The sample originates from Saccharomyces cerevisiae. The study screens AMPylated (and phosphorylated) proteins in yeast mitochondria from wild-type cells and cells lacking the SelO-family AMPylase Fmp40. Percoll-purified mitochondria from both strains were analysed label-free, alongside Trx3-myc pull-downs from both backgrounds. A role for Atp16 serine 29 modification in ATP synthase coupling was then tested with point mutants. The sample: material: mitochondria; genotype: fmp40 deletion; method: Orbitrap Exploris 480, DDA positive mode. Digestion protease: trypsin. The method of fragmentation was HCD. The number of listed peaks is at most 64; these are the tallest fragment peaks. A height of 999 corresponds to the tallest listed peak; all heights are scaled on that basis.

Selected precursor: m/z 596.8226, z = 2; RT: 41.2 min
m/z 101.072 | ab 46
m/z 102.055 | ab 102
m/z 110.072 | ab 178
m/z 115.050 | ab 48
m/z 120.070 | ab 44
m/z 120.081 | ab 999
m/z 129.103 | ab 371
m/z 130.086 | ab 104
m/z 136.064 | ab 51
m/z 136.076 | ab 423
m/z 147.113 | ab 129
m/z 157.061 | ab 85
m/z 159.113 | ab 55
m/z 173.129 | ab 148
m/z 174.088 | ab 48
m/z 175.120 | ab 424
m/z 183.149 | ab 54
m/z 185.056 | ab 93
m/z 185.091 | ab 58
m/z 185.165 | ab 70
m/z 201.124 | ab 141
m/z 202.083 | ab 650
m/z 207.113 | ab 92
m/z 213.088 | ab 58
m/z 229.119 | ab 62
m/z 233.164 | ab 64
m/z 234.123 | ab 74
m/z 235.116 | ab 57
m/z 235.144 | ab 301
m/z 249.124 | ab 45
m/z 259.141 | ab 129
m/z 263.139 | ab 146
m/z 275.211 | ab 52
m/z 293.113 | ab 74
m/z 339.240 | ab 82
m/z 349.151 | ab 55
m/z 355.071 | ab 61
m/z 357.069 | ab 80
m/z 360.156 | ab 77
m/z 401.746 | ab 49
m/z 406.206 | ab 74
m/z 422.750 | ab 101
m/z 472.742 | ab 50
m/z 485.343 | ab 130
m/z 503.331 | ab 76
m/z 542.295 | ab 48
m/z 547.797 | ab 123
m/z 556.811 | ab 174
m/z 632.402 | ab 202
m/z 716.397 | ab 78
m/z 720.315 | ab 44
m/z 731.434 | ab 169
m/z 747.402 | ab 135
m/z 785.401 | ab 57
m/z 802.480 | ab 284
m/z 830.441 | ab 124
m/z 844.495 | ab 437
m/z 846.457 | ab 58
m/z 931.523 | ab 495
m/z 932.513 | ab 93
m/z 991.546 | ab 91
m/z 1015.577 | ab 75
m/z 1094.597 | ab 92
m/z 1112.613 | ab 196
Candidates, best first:
* SNFPDFPLKK (confident)
Mass error: +1.5 ppm
Intensity explained: 39%
Bonds covered: 6 of 9
From protein: Probable proline--tRNA ligase, mitochondrial (AIM10, P39965)
Precursor neutral mass: 1191.631 Da
Order not shown by the fragments: S1-N2, P4-D5, P7-L8
Explained peaks:
  120.08 immonium F
  202.08 b2
  844.50 y7
  129.10 y1-H2O
  632.40 y5
  485.34 y4
  147.11 y1
  130.09 y1-NH3
  422.75 y7(2+)
  185.06 b2-NH3
  991.55 y8
  339.24 internal-PLK
  360.16 internal-FPD
  349.15 b3
  275.21 y2
  174.09 a2